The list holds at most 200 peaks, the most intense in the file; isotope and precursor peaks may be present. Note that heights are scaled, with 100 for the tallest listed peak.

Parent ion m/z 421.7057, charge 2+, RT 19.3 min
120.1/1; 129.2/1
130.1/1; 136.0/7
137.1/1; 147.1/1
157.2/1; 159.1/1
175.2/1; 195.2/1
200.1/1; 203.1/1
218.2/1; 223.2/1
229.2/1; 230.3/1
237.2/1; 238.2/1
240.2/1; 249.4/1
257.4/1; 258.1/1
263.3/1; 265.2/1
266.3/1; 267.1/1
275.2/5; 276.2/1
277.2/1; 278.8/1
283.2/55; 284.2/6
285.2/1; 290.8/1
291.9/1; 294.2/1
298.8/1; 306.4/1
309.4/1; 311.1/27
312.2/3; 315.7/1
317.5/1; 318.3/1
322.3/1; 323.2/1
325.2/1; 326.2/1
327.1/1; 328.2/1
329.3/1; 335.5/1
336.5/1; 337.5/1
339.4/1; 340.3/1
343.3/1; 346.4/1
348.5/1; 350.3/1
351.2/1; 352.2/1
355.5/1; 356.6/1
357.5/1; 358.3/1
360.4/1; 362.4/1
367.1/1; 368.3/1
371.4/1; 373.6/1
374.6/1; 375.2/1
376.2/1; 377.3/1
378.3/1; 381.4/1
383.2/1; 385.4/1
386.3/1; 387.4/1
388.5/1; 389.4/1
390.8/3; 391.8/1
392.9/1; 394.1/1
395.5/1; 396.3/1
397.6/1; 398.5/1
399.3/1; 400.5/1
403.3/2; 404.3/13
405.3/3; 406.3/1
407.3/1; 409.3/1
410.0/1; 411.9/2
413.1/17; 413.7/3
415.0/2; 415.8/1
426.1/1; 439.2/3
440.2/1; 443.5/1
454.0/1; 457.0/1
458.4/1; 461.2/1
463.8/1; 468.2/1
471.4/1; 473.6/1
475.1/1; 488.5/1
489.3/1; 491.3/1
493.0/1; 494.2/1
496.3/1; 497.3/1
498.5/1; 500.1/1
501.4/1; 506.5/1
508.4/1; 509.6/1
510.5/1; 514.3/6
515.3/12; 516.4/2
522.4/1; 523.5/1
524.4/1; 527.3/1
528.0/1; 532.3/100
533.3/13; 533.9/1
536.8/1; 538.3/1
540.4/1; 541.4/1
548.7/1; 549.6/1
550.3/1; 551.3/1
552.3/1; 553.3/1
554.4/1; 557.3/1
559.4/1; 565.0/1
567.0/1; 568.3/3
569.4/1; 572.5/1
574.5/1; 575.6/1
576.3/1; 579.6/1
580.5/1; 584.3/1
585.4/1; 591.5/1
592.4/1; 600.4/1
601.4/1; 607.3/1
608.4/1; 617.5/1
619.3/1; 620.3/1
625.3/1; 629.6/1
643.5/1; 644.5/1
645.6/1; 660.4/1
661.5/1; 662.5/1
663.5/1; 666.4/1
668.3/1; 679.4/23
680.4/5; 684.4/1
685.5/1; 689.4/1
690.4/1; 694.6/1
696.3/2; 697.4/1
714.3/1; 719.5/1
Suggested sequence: YFQEGAK (very high, 99%)
Modified residues: none
Chemical formula: C39H55N9O12
Theoretical neutral mass: 841.3970 Da
Precursor error: -0.2 ppm
Matched intensity: 74%
Measured neutral mass: 841.397 Da
Ion assignments:
ion	m/z
y3	275.2
y4	404.3
y5	532.3
y6	679.4
b2	311.1
b3	439.2
b4	568.3
y5-H2O	514.3
y5-NH3	515.3
a2	283.2
y4 iso1	405.3
b3 iso1	440.2
y5-NH3 iso1	516.4
y5 iso1	533.3
b4 iso1	569.4
y6 iso1	680.4

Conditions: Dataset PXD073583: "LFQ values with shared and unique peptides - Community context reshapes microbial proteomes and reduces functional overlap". Cleaved with trypsin. For these spectra the fragmentation method was CID. The fragment scans are low resolution (about ±0.5 m/z).